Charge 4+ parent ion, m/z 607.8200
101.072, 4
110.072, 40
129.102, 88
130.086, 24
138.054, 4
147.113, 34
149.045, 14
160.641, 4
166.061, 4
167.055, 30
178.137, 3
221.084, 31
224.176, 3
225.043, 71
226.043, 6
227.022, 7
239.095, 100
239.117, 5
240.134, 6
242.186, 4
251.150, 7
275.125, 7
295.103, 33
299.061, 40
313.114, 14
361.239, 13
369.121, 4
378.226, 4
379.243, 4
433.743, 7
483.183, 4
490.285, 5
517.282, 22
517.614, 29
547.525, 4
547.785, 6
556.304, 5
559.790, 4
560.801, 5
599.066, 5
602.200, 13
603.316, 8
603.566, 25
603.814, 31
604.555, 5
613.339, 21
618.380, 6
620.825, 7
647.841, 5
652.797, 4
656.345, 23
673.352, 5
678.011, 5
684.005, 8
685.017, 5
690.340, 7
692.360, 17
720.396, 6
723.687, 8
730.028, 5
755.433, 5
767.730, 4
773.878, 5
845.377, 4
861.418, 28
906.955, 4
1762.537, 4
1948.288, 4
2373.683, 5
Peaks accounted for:
imm(Q): 101.072
imm(H): 110.072
y1-H2O: 129.102
y1-NH3: 130.086
y1: 147.113
b2-H2O: 224.176
b2: 242.186
y3: 361.239
y6++: 378.226
b3: 379.243
y7-NH3++: 433.743
HTED internal: 483.183
y4: 490.285
y18++++: 547.525
y9-NH3++: 547.785
y9++: 556.304
precursor-H2O++++: 603.316
precursor-NH3++++: 603.566
precursor-NH3++++ M+1: 603.814
y5: 618.380
y10++: 620.825
y11-NH3++: 647.841
y11++: 656.345
y17+++: 684.005
y12++: 720.396
b18+++: 723.687
y6: 755.433
b7: 861.418
Candidates, best first:
* KLHHTEDQKAEVEQHKETLK (prob. 0.99)
PTMs: none
Elemental formula: C104H170N32O35
Theoretical neutral mass: 2427.2506 Da
Bonds covered: 13 of 19
From protein: Cilia- and flagella-associated protein 58 (CFAP58, Q5T655)
Location: 336-355
Organism: Homo sapiens

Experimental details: Species of origin: Homo sapiens. Recorded for this sample: material: ejaculated spermatozoa. Protease for the digest: trypsin. The experiment used HCD for fragmentation.